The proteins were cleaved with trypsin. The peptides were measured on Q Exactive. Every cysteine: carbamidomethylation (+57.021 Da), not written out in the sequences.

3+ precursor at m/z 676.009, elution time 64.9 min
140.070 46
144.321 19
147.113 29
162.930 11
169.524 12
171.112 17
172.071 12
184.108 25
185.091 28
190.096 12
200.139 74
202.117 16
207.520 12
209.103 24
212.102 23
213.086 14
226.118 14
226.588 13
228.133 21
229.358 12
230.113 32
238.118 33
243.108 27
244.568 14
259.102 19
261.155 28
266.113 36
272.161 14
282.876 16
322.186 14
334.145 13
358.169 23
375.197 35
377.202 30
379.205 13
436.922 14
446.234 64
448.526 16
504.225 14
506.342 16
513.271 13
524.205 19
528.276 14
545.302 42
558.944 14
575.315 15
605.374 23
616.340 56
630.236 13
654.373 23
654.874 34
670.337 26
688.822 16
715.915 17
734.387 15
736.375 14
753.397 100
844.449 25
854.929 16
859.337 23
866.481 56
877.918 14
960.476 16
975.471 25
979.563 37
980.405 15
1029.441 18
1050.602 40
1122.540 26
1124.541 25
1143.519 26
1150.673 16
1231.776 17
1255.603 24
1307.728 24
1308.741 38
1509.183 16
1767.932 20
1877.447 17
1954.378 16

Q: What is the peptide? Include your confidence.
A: QTAGNSCGTVALLHAVANNK (prob. 99%)

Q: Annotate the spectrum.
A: 147.113 is y1+, 171.112 is int. VA, 172.071 is int. GN, 202.117 is a2+, 209.103 is int. HA, 212.102 is b2-H2O+, 213.086 is b2-NH3+, 230.113 is b2+, 243.108 is int. AGN, 259.102 is int. GNS, 261.155 is y2+, 272.161 is int. TVA, 322.186 is int. LHA, 358.169 is b4+, 375.197 is y3+, 377.202 is y7++, 379.205 is int. HAVA, 446.234 is y4+, 528.276 is y5-NH3+, 545.302 is y5+, 616.340 is y6+, 654.373 is y13++, 654.874 is y13++ M+1, 670.337 is p-NH3+++, 734.387 is y14++, 736.375 is y7-NH3+, 753.397 is y7+, 854.929 is y17-NH3++, 859.337 is b9-H2O+, 866.481 is y8+, 979.563 is y9+, 1029.441 is b11-H2O+, 1050.602 is y10+, 1255.603 is b13-H2O+, 1307.728 is y13+, 1308.741 is y13+ M+1

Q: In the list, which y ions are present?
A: y1, y2, y3, y4, y5, y6, y7, y8, y9, y10, y13 and y14.

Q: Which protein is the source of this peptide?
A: Ubiquitin carboxyl-terminal hydrolase (UCHL1, A0A671YXK2), residues 81 to 100.

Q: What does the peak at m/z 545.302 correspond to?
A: The signal at m/z 545.302 is annotated y5+: the last 5 residues (VANNK), charge 1+.

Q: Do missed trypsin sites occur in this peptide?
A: None were missed.